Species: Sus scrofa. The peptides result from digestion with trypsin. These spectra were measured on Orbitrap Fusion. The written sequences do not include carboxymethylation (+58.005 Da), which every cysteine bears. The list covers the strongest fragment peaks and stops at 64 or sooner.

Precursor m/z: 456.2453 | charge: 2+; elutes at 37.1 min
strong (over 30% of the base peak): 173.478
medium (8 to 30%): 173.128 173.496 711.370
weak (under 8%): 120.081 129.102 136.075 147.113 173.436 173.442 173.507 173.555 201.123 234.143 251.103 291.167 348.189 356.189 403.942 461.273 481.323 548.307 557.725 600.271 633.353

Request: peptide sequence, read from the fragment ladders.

Charge 2+ and m/z 456.2453 put the neutral mass of the precursor at 910.476 Da.

With water plus a proton (19.018) as the starting point, the y ladder from the C-terminus reads:
y1 147.113: +128.095 = K
y2 234.143: +87.030 = S
y3 291.167: +57.024 = G
y4 348.189: +57.022 = G
y5 461.273: +113.084 = L/I
y6 548.307: +87.034 = S
y7 711.370: +163.063 = Y
Last y ion to whole peptide (MH+): 200.11 = a mass that would fit L/I + S, or T + V

Partial sequence: <200.11>YSLGGSK. Mass does not tell L from I, so L stands for either.

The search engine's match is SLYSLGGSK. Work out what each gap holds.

SL accounts for the 200.11 gap (calc. 200.116).
Whole peptide: calculated 910.476 Da, measured 910.476.

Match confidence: confident, 99%
Peak assignments: 173.128 is a(2); 711.370 is y(7); 548.307 is y(6); 136.075 is imm(Y); 348.189 is y(4); 201.123 is b(2); 461.273 is y(5); 129.102 is y(1)-H2O; 291.167 is y(3); 234.143 is y(2); 147.113 is y(1); 356.189 is y(7)^2+